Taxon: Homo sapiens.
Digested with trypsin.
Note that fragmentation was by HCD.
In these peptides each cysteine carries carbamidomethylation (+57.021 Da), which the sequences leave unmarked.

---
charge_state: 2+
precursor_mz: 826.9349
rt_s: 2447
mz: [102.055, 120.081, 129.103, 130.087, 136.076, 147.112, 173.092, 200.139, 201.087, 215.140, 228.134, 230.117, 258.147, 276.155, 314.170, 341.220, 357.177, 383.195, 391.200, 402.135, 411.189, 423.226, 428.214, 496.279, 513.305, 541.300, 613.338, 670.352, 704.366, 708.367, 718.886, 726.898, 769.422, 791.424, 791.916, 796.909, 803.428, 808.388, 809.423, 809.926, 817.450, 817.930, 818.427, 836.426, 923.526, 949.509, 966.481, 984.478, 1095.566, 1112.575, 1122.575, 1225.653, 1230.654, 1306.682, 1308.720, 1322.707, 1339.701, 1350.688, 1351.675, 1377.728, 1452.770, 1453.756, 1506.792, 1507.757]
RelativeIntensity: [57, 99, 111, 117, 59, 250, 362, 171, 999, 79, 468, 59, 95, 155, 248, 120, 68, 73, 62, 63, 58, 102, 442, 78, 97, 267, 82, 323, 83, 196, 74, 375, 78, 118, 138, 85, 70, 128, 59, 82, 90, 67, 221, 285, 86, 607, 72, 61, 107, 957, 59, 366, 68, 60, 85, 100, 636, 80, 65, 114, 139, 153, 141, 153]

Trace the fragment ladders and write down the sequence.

For precursor m/z 826.9349 and charge 2+: neutral mass 1651.855 Da.

Beginning at water plus a proton (19.018), read the y ions from the C-terminus:
y1 147.112: +128.094 = K
y2 276.155: +129.043 = E
y3 423.226: +147.071 = F
y5 708.367: +285.141 = a gap that could be E + R, or V + W
y6 836.426: +128.059 = Q
y7 949.509: +113.083 = L/I
y8 1112.575: +163.066 = Y
y9 1225.653: +113.078 = L/I
y10 1339.701: +114.048 = N
y11 1452.770: +113.069 = L/I
Mass difference, last y ion to MH+: 200.09 = a gap that could be A + E

From the N-terminus, the b series, with one proton (1.007) as its origin:
b2 201.087: +200.080 = a gap that could be A + E
b3 314.170: +113.083 = L/I
b4 428.214: +114.044 = N
b5 541.300: +113.086 = L/I
b6 704.366: +163.066 = Y
b7 817.450: +113.084 = L/I
b 1230.654: +413.204 = residues left unassigned
b 1377.728: +147.074 = F
Remainder from the last b ion to MH+ minus water: 257.12 = a gap that could be A + W, or E + K

From these steps alone: <gap 200.080>LNLYLQ<gap 285.141>FEK. Any L could be I.

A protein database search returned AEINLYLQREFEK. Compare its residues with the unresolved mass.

- AE: calculated 200.080, observed 200.080
- RE: calculated 285.144, observed 285.141
The peptide's calculated mass is 1651.857 Da.

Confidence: 0.99
Matched peaks:
147.112: y1+
276.155: y2+
423.226: y3+
708.367: y5+
836.426: y6+
949.509: y7+
1112.575: y8+
1225.653: y9+
613.338: y9++
1339.701: y10+
670.352: y10++
1452.770: y11+
726.898: y11++
791.424: y12++
201.087: b2+
314.170: b3+
428.214: b4+
541.300: b5+
704.366: b6+
817.450: b7+
1230.654: b10+
1377.728: b11+
129.103: y1-H2O+
130.087: y1-NH3+
258.147: y2-H2O+
1095.566: y8-NH3+
411.189: b4-NH3+
173.092: a2+
513.305: a5+
817.930: precursor-H2O++
818.427: precursor-NH3++
200.139: internal IN-CO
228.134: internal IN
341.220: internal INL
357.177: internal EIN
391.200: internal NLY
102.055: imm E
120.081: imm F
136.076: imm Y